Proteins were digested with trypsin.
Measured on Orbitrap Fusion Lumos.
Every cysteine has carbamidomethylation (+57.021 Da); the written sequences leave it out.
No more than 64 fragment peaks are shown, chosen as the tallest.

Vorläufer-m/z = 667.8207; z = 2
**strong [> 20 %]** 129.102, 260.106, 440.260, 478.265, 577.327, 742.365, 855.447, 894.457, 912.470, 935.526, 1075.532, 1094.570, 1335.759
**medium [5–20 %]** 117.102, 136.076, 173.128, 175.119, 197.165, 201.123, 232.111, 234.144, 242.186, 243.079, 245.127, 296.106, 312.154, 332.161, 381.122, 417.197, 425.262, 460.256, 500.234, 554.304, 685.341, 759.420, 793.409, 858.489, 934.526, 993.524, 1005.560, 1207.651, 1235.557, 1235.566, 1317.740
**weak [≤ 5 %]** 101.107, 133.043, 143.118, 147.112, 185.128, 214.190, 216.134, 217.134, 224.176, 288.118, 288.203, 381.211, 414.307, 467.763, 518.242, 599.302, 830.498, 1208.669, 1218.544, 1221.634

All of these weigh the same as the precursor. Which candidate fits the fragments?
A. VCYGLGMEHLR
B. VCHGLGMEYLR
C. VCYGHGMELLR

Answer A: VCYGLGMEHLR. Matched fragment ions of the b and y series: 11 for A, 5 for B and 7 for C.

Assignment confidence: high, 99%
Annotation: 1075.532 = y9; 912.470 = y8; 742.365 = y6; 894.457 = y8-H2O; 260.106 = b2; 855.447 = y7; 381.122 = internal-CYG; 136.076 = imm. Y; 425.262 = y3; 1235.566 = y10; 232.111 = a2; 554.304 = y4; 175.119 = y1; 685.341 = y5; 1218.544 = y10-NH3; 133.043 = imm. C(cam); 288.203 = y2